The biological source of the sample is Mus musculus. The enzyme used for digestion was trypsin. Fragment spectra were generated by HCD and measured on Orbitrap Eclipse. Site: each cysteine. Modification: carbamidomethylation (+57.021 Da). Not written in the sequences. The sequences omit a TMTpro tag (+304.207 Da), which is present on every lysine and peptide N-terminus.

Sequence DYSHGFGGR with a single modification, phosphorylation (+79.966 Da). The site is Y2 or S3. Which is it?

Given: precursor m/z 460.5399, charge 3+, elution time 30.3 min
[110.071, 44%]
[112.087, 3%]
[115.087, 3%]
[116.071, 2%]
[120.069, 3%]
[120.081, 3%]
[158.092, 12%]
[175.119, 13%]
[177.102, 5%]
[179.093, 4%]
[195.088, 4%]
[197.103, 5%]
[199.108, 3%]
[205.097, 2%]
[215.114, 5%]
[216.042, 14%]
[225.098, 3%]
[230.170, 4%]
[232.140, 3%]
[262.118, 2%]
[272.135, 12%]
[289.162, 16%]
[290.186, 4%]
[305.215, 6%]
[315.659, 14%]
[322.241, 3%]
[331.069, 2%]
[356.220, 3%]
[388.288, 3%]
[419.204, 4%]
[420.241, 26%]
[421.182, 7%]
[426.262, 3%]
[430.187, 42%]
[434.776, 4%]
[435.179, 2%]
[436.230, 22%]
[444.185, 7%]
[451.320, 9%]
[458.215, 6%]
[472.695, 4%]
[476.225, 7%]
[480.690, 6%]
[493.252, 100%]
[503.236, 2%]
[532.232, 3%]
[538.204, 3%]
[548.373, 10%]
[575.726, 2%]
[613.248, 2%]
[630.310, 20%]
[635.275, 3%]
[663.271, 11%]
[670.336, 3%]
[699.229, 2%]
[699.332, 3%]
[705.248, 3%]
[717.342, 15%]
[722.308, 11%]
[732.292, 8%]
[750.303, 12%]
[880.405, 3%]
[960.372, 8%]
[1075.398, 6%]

b2 at 663.271 and y7 at 717.342 can be matched with the modification on Y2, but not with it on S3. The modification is on Y2: DY(+79.97)SHGFGGR.

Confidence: high
Ion assignments: 175.119 [y1]; 232.140 [y2]; 289.162 [y3]; 436.230 [y4]; 493.252 [y5]; 630.310 [y6]; 315.659 [y6++]; 717.342 [y7]; 960.372 [y8]; 480.690 [y8++]; 420.241 [b1]; 663.271 [b2]; 750.303 [b3]; 444.185 [b4++]; 472.695 [b5++]; 158.092 [y1-NH3]; 215.114 [y2-NH3]; 272.135 [y3-NH3]; 419.204 [y4-NH3]; 476.225 [y5-NH3]; 699.332 [y7-H2O]; 732.292 [b3-H2O]; 435.179 [b4-H2O++]; 635.275 [a2]; 722.308 [a3]; 177.102 [int(GF-CO)]; 195.088 [int(HG)]; 197.103 [int(SH-CO)]; 205.097 [int(GF)]; 225.098 [int(SH)]; 262.118 [int(GFG)]; 331.069 [int(Y(+79.97)S)]; 110.071 [immonium H]; 112.087 [immonium R-NH3]; 120.081 [immonium F]; 216.042 [immonium Y(ph)]; 305.215 [whole tag]